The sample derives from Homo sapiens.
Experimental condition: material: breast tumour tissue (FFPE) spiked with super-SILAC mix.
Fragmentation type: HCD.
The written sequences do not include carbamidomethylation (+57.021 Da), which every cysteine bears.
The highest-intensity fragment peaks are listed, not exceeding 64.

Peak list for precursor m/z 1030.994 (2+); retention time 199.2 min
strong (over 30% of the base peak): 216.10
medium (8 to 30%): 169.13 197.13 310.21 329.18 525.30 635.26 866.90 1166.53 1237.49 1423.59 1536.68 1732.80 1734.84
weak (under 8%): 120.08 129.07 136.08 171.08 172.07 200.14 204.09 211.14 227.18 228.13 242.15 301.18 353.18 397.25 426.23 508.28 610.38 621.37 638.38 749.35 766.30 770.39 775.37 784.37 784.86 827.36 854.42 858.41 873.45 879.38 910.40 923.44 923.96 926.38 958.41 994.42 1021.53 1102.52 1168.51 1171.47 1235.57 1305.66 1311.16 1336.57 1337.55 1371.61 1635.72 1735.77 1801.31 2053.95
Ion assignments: 635.26 -> y5; 766.30 -> y6 +M; 879.38 -> y7 +L; 994.42 -> y8 +D; 1237.49 -> y10 +NE; 1336.57 -> y11 +V; 1423.59 -> y12 +S; 1536.68 -> y13 +L; 1635.72 -> y14 +V; 1732.80 -> y15 +P; 866.90 -> y15++; 923.44 -> y16++ +L; 216.10 -> b2 +TN; 329.18 -> b3 +L; 426.23 -> b4 +P; 525.30 -> b5 +V; 638.38 -> b6 +L; 508.28 -> b5-NH3; 621.37 -> b6-NH3; 301.18 -> a3; 169.13 -> PV-CO internal; 197.13 -> PV internal; 200.14 -> NL-CO internal; 211.14 -> LP internal; 228.13 -> NL internal; 310.21 -> LPV internal; 397.25 -> PVLS internal; 120.08 -> immonium F
Hits:
1. TNLPVLSVNEDLMHCTAF: firm
Intensity explained: 77%
Backbone bonds with an ion: 11 of 17
Source protein: Required for meiotic nuclear division protein 1 homolog (RMND1, Q9NWS8)
Residues: 159-176
Protein's organism: Homo sapiens
Order not fixed by the main ion series: T1-N2, N9-E10, H14-F18